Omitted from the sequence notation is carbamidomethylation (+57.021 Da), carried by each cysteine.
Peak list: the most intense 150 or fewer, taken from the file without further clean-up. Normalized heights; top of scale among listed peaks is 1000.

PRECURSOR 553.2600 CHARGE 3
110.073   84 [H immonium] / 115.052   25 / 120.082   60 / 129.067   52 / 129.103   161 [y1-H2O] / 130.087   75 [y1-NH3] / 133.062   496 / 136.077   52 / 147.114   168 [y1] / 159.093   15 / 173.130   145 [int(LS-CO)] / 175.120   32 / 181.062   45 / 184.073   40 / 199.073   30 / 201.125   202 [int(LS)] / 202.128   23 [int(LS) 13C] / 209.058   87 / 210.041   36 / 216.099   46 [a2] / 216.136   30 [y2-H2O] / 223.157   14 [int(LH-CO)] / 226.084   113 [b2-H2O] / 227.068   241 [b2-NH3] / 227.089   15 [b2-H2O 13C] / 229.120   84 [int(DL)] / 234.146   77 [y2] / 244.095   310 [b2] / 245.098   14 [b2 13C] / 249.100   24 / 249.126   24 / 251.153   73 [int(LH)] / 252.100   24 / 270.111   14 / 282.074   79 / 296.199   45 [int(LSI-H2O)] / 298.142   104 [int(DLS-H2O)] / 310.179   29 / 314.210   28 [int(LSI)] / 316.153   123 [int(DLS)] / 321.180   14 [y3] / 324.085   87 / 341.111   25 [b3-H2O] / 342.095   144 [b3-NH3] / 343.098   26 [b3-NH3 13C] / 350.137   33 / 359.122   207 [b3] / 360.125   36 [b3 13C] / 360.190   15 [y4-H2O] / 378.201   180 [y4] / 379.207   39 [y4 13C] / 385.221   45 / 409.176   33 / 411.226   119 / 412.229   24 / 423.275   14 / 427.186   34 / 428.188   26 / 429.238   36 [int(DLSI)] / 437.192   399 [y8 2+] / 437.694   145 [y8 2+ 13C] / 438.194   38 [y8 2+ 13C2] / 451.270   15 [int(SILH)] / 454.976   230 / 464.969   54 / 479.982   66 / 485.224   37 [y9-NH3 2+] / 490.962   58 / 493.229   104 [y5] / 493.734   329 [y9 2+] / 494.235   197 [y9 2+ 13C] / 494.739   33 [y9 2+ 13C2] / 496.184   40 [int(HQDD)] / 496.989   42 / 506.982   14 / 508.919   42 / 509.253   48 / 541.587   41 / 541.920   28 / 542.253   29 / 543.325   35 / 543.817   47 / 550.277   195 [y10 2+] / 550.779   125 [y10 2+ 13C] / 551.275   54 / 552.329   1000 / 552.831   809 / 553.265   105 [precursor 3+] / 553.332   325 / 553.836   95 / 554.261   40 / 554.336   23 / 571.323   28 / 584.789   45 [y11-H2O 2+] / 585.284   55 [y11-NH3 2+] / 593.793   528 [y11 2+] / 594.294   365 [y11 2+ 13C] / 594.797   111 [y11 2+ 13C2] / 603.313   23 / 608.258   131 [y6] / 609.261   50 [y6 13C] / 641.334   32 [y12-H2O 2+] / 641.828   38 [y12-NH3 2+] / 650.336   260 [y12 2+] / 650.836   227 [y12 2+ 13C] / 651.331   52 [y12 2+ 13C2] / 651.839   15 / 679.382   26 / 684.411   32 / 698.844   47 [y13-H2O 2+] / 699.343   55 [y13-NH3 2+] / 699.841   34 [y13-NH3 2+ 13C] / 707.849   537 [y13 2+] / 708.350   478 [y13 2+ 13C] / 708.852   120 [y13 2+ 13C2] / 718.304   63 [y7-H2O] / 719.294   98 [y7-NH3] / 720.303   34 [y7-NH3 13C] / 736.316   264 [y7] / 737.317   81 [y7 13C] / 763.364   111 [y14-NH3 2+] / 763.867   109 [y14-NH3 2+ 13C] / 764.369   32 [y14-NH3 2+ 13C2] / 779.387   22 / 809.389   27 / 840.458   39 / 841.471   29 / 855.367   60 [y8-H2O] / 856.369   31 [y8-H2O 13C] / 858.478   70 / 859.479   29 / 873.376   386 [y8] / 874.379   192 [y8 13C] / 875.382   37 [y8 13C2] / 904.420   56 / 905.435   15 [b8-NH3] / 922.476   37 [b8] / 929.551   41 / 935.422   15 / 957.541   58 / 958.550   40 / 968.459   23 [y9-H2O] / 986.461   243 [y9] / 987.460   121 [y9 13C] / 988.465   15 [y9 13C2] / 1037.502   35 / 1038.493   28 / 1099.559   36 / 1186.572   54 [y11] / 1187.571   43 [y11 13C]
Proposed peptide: N[Deamidated]QDLSILHQDDGSSK, probability 0.50; alternatively NQ[Deamidated]DLSILHQDDGSSK, probability 0.50
The doubt is over which residue is modified.
Source protein: Homeobox protein PKNOX1 (PKNOX1, P55347); Location: 246-260; Neutral mass: 1656.758 Da

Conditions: Species of origin: Homo sapiens. The technique used to fragment the peptides was HCD.